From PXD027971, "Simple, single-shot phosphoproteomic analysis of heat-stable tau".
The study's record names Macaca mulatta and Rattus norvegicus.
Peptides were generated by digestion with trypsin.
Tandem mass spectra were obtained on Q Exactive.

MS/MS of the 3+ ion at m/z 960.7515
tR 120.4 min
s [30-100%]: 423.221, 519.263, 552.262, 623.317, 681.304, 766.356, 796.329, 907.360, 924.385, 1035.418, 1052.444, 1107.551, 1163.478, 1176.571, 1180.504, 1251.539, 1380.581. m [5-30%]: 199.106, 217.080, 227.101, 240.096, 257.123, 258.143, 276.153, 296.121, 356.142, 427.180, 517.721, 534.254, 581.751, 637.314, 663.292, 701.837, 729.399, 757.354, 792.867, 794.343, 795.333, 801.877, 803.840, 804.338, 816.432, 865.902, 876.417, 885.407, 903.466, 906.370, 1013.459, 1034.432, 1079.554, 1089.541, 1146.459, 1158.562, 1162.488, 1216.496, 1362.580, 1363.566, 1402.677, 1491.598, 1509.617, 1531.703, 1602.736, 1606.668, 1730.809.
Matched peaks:
y(2) +EK 276.153
y(3) +F 423.221
y(4) +E 552.262
y(5) +E 681.304
y(6) +D 796.329
y(7) +Q 924.385
y(8) +Q 1052.444
y(9) +Q 1180.504
y(10) +A 1251.539
y(11) +E 1380.581
y(12) +E 1509.617
y(13) +P 1606.668
y(13)^2 803.840
b(5) 519.263
b(7) +PL 729.399
b(8) +S 816.432
b(9) +S 903.466
b(11) +GF 1107.551
y(2)-H2O 258.143
y(4)-H2O 534.254
y(5)-H2O 663.292
y(7)-H2O 906.370
y(7)-NH3 907.360
y(8)-H2O 1034.432
y(8)-NH3 1035.418
y(8)-H2O^2 517.721
y(9)-H2O 1162.488
y(9)-NH3 1163.478
y(9)-H2O^2 581.751
y(11)-H2O 1362.580
y(11)-NH3 1363.566
y(13)-NH3^2 795.333
b(11)-H2O 1089.541
b(12)-H3PO4 1176.571
b(13)-H3PO4^2 637.314
b(14)-H3PO4^2 701.837
b(15)-H3PO4 1531.703
b(15)-H3PO4^2 766.356
b(16)-H3PO4 1602.736
b(16)-H3PO4^2 801.877
b(17)-H3PO4 1730.809
b(17)-H3PO4^2 865.902
a(11) 1079.554
internal PE-CO 199.106
internal PE 227.101
internal QQ 257.123
internal PEE 356.142
internal PEEA 427.180
y(13)^2+i 804.338
ID: GFGTRPLSSGFS[Phospho]PEEAQQQDEEFEK (0.98)
Mods: phosphorylation on S12 | Molecular formula: C121H179N32O48P | Calculated mass: 2879.2287 Da | Error: +1.4 ppm | Explained intensity: 87% | Cleavages seen: 17 of 24 | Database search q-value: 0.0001